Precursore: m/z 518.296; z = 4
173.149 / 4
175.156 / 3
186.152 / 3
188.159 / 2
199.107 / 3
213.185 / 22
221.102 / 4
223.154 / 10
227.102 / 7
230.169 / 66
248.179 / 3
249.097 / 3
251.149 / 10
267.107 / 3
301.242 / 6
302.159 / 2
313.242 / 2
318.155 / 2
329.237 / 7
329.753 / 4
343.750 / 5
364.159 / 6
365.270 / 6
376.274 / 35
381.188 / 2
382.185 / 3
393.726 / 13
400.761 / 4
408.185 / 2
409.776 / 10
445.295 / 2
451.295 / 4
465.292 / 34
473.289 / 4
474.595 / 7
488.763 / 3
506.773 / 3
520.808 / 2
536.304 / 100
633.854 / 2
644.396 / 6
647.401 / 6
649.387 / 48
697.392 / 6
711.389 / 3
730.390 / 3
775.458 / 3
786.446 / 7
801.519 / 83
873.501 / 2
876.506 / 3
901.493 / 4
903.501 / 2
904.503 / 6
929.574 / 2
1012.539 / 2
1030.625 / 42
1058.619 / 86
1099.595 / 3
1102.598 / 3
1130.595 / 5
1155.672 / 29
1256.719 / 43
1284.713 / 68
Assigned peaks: {"y1 +K[+229.1629]": 376.274, "y2 +C[+57.0215]": 536.304, "y3 +L": 649.387, "y4 +H": 786.446, "y4^2+": 393.726, "y6 +PE": 1012.539, "y6^2+": 506.773, "b1 +[+229.1629]-V": 329.237, "b2^2+ +K[+229.1629]": 343.750, "b3 +D": 801.519, "b4 +Q": 929.574, "b4^2+": 465.292, "b5 +E": 1058.619, "b6 +P": 1155.672, "b7 +E": 1284.713, "b8^2+ +H": 711.389, "b8^3+": 474.595, "b5-H2O^2+": 520.808, "b7-H2O^2+": 633.854, "a1": 301.242, "a5": 1030.625, "a7": 1256.719, "int(EP-CO)": 199.107, "int(HL-CO)": 223.154, "int(EP)": 227.102, "int(EH-H2O)": 249.097, "int(HL)": 251.149, "int(EH)": 267.107, "int(PEH)": 364.159, "int(K[+229.1629]D-CO)": 445.295, "int(K[+229.1629]D)": 473.289, "int(K[+229.1629]DQE)": 730.390, "whole tag": 230.169}
Hits:
#1 [+229.1629]-VK[+229.1629]DQEPEHLC[+57.0215]K[+229.1629]: very strong
Modifications: a TMT 6/10/11-plex tag on the N-terminus, a TMT 6/10/11-plex tag on K2, carbamidomethylation on C10 and a TMT 6/10/11-plex tag on K11
Elemental formula: C82[13C]12H155N20[15N]3O26S
Share of listed intensity explained: 85%
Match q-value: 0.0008
Neutral mass: 2069.155 Da
Order taken from the database: none

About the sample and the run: Digestion: trypsin. Measured on Q Exactive HF. Fragments with a clear isotope pattern were recalculated as singly charged ions.